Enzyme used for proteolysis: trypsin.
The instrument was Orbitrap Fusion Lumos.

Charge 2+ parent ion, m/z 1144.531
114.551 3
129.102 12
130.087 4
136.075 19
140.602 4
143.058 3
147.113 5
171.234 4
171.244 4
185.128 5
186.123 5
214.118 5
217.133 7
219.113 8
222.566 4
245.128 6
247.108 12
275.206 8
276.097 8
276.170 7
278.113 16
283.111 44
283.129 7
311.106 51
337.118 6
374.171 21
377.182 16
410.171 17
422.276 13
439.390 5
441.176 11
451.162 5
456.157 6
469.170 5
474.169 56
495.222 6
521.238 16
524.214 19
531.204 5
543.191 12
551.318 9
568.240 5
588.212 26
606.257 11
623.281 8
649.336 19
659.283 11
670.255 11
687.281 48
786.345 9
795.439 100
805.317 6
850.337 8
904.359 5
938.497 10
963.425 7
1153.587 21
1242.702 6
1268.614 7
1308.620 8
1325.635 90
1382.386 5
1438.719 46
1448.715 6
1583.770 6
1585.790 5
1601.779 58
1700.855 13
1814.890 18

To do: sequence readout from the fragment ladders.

The precursor appears at m/z 1144.531 with charge 2+; its neutral mass is 2287.047 Da.

y ladder (C-terminus first), start = water + proton (19.018):
y1 147.113: +128.095 = K
y2 275.206: +128.093 = K
y3 422.276: +147.070 = F
y4 551.318: +129.042 = E
y6 795.439: +244.121 = a gap that fits F + P, or L/I + M (order open)
y7 938.497: +143.058 = E(+14.02)
y9 1153.587: +215.090 = a gap that fits N + T, or Q + S (order open)
y10 1268.614: +115.027 = D
y11 1325.635: +57.021 = G
y12 1438.719: +113.084 = L/I
y13 1601.779: +163.060 = Y
y14 1700.855: +99.076 = V
y15 1814.890: +114.035 = N
End of the y ladder to MH+: 473.16 = residues left unassigned

The b ladder begins at 1.007 (a proton) and is read from the N-terminus:
b2 311.106: +310.099 = a gap that fits M(+15.99) + Y (order open)
b3 474.169: +163.063 = Y
b4 588.212: +114.043 = N
b5 687.281: +99.069 = V
b6 850.337: +163.056 = Y
b7 963.425: +113.088 = L/I

So far the sequence reads [310.099]YNVYLGD[215.090]E(me)[244.121]EFKK, with masses in place of the unread parts. I and L are not distinguished.

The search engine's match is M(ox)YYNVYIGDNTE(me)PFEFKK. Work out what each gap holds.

- M(ox)Y: calculated 310.099, observed 310.099
- NT: calculated 215.091, observed 215.090
- PF: calculated 244.121, observed 244.121
Peptide mass: 2287.051 Da (calculated).

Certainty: 90%
Fragment ions: 147.113 (y1), 275.206 (y2), 422.276 (y3), 551.318 (y4), 795.439 (y6), 938.497 (y7), 1153.587 (y9), 1268.614 (y10), 1325.635 (y11), 1438.719 (y12), 1601.779 (y13), 1700.855 (y14), 1814.890 (y15), 311.106 (b2), 474.169 (b3), 588.212 (b4), 687.281 (b5), 850.337 (b6), 963.425 (b7), 129.102 (y1-H2O), 130.087 (y1-NH3), 1308.620 (y11-NH3), 1583.770 (y13-H2O), 247.108 (b2-CH4SO), 410.171 (b3-CH4SO), 456.157 (b3-H2O), 524.214 (b4-CH4SO), 623.281 (b5-CH4SO), 670.255 (b5-NH3), 786.345 (b6-CH4SO), 283.111 (a2), 659.283 (a5), 186.123 (NV-CO internal), 214.118 (NV internal), 217.133 (PF-CO internal), 245.128 (PF internal), 276.170 (FK internal), 278.113 (YN internal), 374.171 (PFE internal), 377.182 (YNV internal), 441.176 (YYN internal), 521.238 (PFEF internal), 649.336 (PFEFK internal), 136.075 (immonium Y)